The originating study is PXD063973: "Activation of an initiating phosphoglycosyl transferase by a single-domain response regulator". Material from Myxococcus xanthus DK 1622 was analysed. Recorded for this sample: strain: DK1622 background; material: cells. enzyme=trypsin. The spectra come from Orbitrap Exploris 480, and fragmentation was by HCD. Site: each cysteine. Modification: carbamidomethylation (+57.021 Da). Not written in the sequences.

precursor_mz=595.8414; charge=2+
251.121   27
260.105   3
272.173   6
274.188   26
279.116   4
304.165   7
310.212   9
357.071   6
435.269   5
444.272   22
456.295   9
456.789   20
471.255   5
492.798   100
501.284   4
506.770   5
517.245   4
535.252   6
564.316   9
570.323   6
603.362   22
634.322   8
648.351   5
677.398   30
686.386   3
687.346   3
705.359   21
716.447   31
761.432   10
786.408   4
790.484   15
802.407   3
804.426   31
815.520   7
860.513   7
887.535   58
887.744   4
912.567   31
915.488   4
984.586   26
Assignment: MFPVLFAIPR
Match confidence: confident
Modifications: none
Theoretical neutral mass: 1189.6682 Da
Share of listed intensity explained: 27%
Backbone bonds with an ion: 6 of 9
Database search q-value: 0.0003
Source protein: Citrate synthase (gltA, Q1D6L0)
Position in protein: 381-390
Species: Myxococcus xanthus
Measured neutral mass: 1189.668 Da
Peak identities:
251.12: a2
272.17: y2
279.12: b2
310.21: int PVL
456.30: y4
456.79: y8(2+)
603.36: y5
716.45: y6
815.52: y7
912.57: y8